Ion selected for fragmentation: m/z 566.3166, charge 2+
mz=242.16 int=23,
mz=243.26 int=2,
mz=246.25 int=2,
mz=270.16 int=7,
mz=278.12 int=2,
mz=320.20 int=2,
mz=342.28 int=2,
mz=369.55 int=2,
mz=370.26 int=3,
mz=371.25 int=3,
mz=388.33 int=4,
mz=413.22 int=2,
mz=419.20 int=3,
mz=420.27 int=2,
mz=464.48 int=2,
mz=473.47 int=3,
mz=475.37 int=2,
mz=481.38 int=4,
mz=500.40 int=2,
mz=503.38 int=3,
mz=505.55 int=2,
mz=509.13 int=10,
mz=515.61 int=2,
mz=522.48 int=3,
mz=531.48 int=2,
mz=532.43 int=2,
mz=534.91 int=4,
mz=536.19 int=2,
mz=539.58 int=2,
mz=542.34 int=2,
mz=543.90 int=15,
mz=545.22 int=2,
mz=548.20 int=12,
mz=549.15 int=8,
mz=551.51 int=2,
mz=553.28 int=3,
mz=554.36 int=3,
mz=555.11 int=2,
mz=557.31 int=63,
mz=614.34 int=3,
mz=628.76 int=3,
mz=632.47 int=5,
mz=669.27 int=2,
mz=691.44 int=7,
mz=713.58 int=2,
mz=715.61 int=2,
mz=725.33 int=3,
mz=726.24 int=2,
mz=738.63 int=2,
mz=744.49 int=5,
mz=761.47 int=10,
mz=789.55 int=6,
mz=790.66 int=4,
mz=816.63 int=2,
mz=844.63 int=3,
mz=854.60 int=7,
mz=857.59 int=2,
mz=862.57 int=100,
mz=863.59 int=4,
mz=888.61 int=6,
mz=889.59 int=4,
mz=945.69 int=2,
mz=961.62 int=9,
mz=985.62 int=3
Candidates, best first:
1) (+57.02)-IVTEEDLKK (high, 85%)
Modified residues: carbamidomethylation on the N-terminus; Precursor mass error: +0.3 ppm; Matched intensity: 58%; Backbone bonds with an ion: 8 of 8; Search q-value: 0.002
Matched peaks: 862.57 [y7] | 557.31 [parent-H2O++] | 242.16 [a2] | 761.47 [y6] | 961.62 [y8] | 632.47 [y5] | 388.33 [y3] | 481.38 [y8++] | 863.59 [y7 isotope] | 371.25 [b3] | 985.62 [b8] | 503.38 [y4] | 614.34 [y5-H2O] | 857.59 [b7] | 500.40 [b4]

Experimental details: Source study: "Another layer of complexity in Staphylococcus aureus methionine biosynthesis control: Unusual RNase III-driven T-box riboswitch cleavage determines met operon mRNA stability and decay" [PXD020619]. Species: Staphylococcus aureus subsp. aureus str. Newman. The protein sample was treated with trypsin for digestion. Which fragmentation method? CID. Expect fragment mass errors of up to 0.5 m/z.